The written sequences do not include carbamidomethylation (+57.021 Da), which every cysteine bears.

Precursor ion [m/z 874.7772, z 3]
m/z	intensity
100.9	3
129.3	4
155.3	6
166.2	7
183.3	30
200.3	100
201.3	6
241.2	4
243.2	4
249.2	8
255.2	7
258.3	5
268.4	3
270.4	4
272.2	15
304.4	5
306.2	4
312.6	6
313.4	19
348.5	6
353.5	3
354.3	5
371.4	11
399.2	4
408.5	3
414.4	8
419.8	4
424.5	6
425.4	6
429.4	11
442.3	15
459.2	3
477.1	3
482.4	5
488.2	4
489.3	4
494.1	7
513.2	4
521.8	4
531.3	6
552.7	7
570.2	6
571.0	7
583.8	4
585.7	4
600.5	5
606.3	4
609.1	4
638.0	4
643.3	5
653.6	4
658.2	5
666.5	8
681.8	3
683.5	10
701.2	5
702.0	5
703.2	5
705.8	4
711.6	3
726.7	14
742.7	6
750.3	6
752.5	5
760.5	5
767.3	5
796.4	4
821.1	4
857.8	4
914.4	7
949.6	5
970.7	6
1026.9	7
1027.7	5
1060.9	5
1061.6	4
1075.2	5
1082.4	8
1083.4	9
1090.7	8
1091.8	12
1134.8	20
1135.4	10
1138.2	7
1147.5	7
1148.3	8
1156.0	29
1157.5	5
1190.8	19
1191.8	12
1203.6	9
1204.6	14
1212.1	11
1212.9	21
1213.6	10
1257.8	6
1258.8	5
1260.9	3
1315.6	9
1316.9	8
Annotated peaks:
mz,ion
272.2,y(2)
600.5,y(5)
760.5,y(6)
429.4,y(7)++
1061.6,y(9)
1257.8,y(11)
726.7,y(13)++
970.7,y(17)++
1156.0,y(20)++
1212.1,y(21)++
200.3,b(2)
313.4,b(3)
442.3,b(4)
683.5,b(6)
1258.8,y(11) isotope
Best candidate: AQLEQLTTK[Carbamyl]DHGPVFGPCSQLPR (confidence 0.90)
PTMs: carbamylation on K9 | Formula: C113H180N34O36S | Precursor error: +3.0 ppm | Matched intensity: 31% | Bonds covered: 11 of 22 | Neutral mass: 2621.310 Da | Order not shown by the fragments: A1-Q2, Q5-L6, T7-D10, H11-G12, P13-V14, F15-G16, S19-L21, P22-R23

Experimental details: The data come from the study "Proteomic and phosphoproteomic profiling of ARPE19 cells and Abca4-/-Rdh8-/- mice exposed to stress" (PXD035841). Species listed for the study: Homo sapiens and Mus musculus. Digest: trypsin. For these measurements the instrument was Orbitrap Fusion Lumos and fragmentation was done by HCD. MS2 resolution: low (0.5 m/z tolerance).